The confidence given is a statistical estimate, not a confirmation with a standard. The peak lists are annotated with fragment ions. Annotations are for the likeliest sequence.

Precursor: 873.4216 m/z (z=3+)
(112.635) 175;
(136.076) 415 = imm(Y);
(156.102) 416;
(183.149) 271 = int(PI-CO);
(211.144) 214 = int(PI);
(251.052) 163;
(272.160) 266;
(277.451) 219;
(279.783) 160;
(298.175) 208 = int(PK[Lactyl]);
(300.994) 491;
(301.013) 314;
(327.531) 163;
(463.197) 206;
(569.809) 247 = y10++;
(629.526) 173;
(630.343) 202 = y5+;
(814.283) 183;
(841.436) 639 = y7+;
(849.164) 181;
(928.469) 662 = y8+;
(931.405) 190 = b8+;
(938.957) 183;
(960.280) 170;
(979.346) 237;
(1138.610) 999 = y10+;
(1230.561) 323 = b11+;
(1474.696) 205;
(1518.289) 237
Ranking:
#1 FNAHFANELADYSPISPNPK[Lactyl]EGK - 0.35
#2 something else - 0.65
Measured neutral mass: 2617.243 Da

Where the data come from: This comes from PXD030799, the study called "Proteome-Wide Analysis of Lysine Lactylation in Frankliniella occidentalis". The sample was prepared from Frankliniella sp. BIOUG14947-G11. The protease used was trypsin. Spectra were acquired by HCD fragmentation; the instrument was Q Exactive HF.